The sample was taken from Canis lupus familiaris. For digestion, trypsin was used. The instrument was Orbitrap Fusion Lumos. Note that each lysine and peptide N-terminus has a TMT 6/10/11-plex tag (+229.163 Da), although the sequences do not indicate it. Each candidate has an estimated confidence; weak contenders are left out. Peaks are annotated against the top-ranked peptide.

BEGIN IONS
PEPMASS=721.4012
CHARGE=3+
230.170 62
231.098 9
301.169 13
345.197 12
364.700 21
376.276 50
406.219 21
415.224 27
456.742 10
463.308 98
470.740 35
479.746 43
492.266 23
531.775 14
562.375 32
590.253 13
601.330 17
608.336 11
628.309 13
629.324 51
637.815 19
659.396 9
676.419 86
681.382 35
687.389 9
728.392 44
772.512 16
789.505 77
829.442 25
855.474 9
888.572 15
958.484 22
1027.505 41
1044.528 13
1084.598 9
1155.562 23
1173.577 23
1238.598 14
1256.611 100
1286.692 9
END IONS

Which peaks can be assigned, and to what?
230.170: cleaved tag; 231.098: internal-TE; 345.197: b1; 364.700: b4^2; 376.276: y1; 406.219: b5-H2O^2; 415.224: b5^2; 463.308: y2; 470.740: b6-H2O^2; 479.746: b6^2; 492.266: b2; 562.375: y3; 601.330: a3; 629.324: b3; 637.815: b9^2; 659.396: y4-NH3; 676.419: y4; 728.392: b4; 789.505: y5; 829.442: b5; 888.572: y6; 958.484: b6; 1027.505: b7-H2O; 1155.562: b8-H2O; 1173.577: b8; 1256.611: b9-H2O

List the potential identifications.
DFHVTESQTVLNVSK
Conf.: 0.99

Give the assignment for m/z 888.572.
Peak at m/z 888.572, assigned y6: the last 6 residues (VLNVSK), charge 1+.

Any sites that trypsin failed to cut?
No missed cleavages.